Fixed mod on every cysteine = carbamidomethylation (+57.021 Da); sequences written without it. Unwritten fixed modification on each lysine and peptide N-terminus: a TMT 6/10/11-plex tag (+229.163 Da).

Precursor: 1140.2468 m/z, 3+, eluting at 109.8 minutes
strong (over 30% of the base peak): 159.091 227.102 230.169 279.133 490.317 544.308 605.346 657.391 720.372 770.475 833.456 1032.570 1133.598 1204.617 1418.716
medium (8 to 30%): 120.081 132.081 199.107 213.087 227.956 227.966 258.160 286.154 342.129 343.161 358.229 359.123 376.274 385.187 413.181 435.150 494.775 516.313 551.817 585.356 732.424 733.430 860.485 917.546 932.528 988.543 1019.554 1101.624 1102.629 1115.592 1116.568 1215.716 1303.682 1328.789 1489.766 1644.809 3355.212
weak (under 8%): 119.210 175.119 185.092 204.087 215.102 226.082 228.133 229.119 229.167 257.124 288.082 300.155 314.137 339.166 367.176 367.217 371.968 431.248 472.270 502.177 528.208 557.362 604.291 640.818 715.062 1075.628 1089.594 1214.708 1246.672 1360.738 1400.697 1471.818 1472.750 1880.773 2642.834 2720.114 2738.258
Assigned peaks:
ion	m/z
immonium W	159.091
b4	770.475
b3	657.391
b10	1418.716
b2	544.308
b8	1204.617
tag ion	230.169
y5	833.456
y2	490.317
internal PE	227.102
y3	605.346
b6	1032.570
y4	720.372
y8	1133.598
y1	376.274
immonium F	120.081
b1	358.229
internal PEW	413.181
y7	1019.554
b9	1303.682
b12	1644.809
internal DPE	342.129
internal PE-CO	199.107
b5	917.546
y6	932.528
internal WV-CO	258.160
internal FDGD	435.150
y8-NH3	1116.568
a2	516.313
internal VEN	343.161
internal DP	213.087
y11	1489.766
internal WV	286.154
y8-H2O	1115.592
y9	1246.672
internal DGD	288.082
b10-H2O	1400.697
b7	1089.594
y11-NH3	1472.750
internal DPEW	528.208
internal VE	229.119
internal NL	228.133
internal DP-CO	185.092
internal DV	215.102
Likeliest peptide: QWIIFDGDVDPEWVENLNSVLDDNK
Est. probability: 99%
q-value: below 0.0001
Protein match: Dynein heavy chain, cytoplasmic (Dhc64C, P37276)
Location: 2285-2309
Organism: Drosophila melanogaster
Precursor neutral mass: 3417.719 Da

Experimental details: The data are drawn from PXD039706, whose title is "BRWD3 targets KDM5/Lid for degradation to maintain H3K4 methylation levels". Biological source: Drosophila melanogaster. The sample: material: embryos; time: 18-24 h after egg laying; extract: anti-HA immunoprecipitation; mixed conditions: BRWD3-HA IP and Oregon-R control IP, 3 replicates each. For digestion, trypsin was used. Instrument and fragmentation method: Orbitrap Fusion, HCD.